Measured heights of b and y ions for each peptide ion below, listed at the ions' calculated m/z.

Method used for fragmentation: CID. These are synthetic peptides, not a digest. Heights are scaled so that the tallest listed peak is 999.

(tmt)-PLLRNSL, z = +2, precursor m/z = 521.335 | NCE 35
219.134	71	y2
327.223	10	b1
333.177	51	y3
355.250	693	b4(2+)
358.227	10	y6(2+)
412.271	571	b5(2+)
440.307	510	b2
455.787	999	b6(2+)
489.278	255	y4
553.391	632	b3
602.362	204	y5
709.492	71	b4
715.446	184	y6
823.535	10	b5
910.567	10	b6

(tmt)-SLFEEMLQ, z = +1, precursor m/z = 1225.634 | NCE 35
430.286	40	b2
577.355	70	b3
706.397	200	b4
835.440	390	b5
966.480	709	b6
1079.564	999	b7

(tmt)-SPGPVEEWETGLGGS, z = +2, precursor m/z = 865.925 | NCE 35
317.202	881	b1
333.177	59	y4
390.198	176	y5
471.276	176	b3
491.246	411	y6
620.289	823	y7
667.398	529	b5
796.440	529	b6
806.368	529	y8
925.483	823	b7
935.411	235	y9
1064.453	294	y10
1111.562	881	b8
1240.605	999	b9
1341.652	470	b10
1398.674	353	b11
1414.649	764	y14
1511.758	235	b12

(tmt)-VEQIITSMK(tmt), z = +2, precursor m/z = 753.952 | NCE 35
329.239	405	b1
376.276	999	y1
458.281	675	b2
461.286	270	y6(2+)
507.316	324	y2
525.315	513	y7(2+)
586.340	918	b3
594.348	594	y3
695.396	999	y4
699.424	891	b4
808.480	945	y5
812.508	621	b5
913.556	270	b6
921.564	432	y6
1000.588	108	b7
1049.623	486	y7
1131.628	162	b8
1178.665	675	y8

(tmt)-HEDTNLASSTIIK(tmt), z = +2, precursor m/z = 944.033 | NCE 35
367.229	150	b1
376.276	380	y1
470.240	120	b6(2+)
489.360	330	y2
496.272	170	b2
505.759	80	b7(2+)
549.275	50	b8(2+)
592.791	30	b9(2+)
602.444	140	y3
611.299	999	b3
643.315	20	b10(2+)
696.401	20	y11(2+)
703.492	170	y4
712.346	80	b4
756.399	10	b12(2+)
790.524	190	y5
826.389	290	b5
877.556	380	y6
948.593	60	y7
1010.510	280	b7
1061.677	140	y8
1097.542	90	b8
1175.720	130	y9
1184.574	30	b9
1276.767	799	y10
1285.622	60	b10
1391.794	220	y11
1398.706	190	b11
1511.790	250	b12
1520.837	150	y12

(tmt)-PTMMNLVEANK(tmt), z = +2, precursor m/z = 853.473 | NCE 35
376.276	270	y1
428.271	200	b2
490.319	240	y2
508.801	20	y7(2+)
559.311	330	b3
561.356	619	y3
690.398	929	y4
789.467	539	y5
804.395	559	b5
902.551	270	y6
917.479	629	b6
1016.594	999	y7
1145.590	599	b8
1147.634	430	y8
1216.627	240	b9
1278.675	180	y9
1330.670	200	b10
1379.722	70	y10

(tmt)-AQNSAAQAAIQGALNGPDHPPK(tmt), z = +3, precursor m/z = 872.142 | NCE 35
301.207	115	b1
376.276	999	y1
429.266	115	b2
460.264	38	y6(2+)
488.774	230	y7(2+)
543.309	77	b3
545.796	230	y8(2+)
637.856	77	y10(2+)
666.367	38	y11(2+)
701.378	77	b5
707.440	384	y4
730.396	115	y12(2+)
772.415	423	b6
786.938	230	y13(2+)
857.976	269	y15(2+)
900.474	307	b7
919.520	384	y6
922.005	192	y16(2+)
957.523	115	y17(2+)
971.511	346	b8
976.541	384	y7
993.042	192	y18(2+)
1023.022	577	b19(2+)
1036.558	115	y19(2+)
1042.548	461	b9
1071.548	230	b20(2+)
1090.584	423	y8
1093.579	115	y20(2+)
1120.074	192	b21(2+)
1155.632	461	b10
1157.609	115	y21(2+)
1203.668	154	y9
1274.705	77	y10
1283.691	230	b11
1331.727	192	y11
1340.712	77	b12
1411.749	192	b13
1459.786	77	y12
1524.833	154	b14
1572.870	77	y13
1638.876	154	b15
1695.898	77	b16
1907.977	115	b18

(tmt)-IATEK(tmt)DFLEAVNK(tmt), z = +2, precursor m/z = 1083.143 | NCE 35
343.254	50	b1
376.276	150	y1
414.291	90	b2
490.319	250	y2
515.339	40	b3
558.837	20	b6(2+)
582.827	10	y8(2+)
589.387	150	y3
632.371	50	b7(2+)
644.382	100	b4
660.424	380	y4
688.913	10	b8(2+)
753.434	130	b9(2+)
761.456	230	y9(2+)
788.953	110	b10(2+)
789.467	250	y5
825.977	70	y10(2+)
838.487	60	b11(2+)
876.501	150	y11(2+)
895.509	110	b12(2+)
902.551	140	y6
912.019	480	y12(2+)
1001.640	140	b5
1049.619	939	y7
1116.667	999	b6
1164.646	170	y8
1263.735	150	b7
1376.819	230	b8
1505.862	410	b9
1521.904	160	y9
1576.899	240	b10
1650.947	30	y10
1675.967	340	b11
1751.994	110	y11
1790.010	140	b12
1823.031	170	y12

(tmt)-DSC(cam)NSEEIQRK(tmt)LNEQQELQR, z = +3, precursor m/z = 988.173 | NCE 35
345.197	152	b1
416.262	76	y3
432.229	43	b2
545.304	33	y4
592.260	33	b3
673.363	33	y5
706.303	76	b4
724.836	65	b10(2+)
757.928	11	y10(2+)
793.335	33	b5
801.421	185	y6
835.979	76	y11(2+)
900.008	54	y12(2+)
903.464	76	b11(2+)
922.377	196	b6
930.464	478	y7
956.550	999	y13(2+)
960.006	141	b12(2+)
1017.028	141	b13(2+)
1021.071	250	y14(2+)
1044.507	76	y8
1051.420	141	b7
1081.549	87	b14(2+)
1085.593	54	y15(2+)
1129.109	65	y16(2+)
1145.578	119	b15(2+)
1157.591	65	y9
1164.504	43	b8
1186.130	119	y17(2+)
1209.608	98	b16(2+)
1266.145	196	y18(2+)
1274.129	239	b17(2+)
1292.563	76	b9
1309.661	575	y19(2+)
1330.671	54	b18(2+)
1394.700	271	b19(2+)
1448.664	11	b10
1514.849	54	y10

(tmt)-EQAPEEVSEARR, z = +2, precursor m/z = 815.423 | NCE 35
331.220	79	y2
359.213	225	b1
402.257	146	y3
423.725	11	y7(2+)
487.271	359	b2
488.246	79	y8(2+)
531.300	45	y4
536.773	56	y9(2+)
558.308	404	b3
572.291	45	y10(2+)
618.332	67	y5
636.321	258	y11(2+)
655.361	34	b4
717.400	236	y6
728.367	842	b11(2+)
784.404	528	b5
846.443	146	y7
913.446	471	b6
975.485	11	y8
1012.515	247	b7
1072.538	225	y9
1099.547	67	b8
1143.575	90	y10
1228.589	393	b9
1271.634	67	y11
1299.627	101	b10
1455.728	999	b11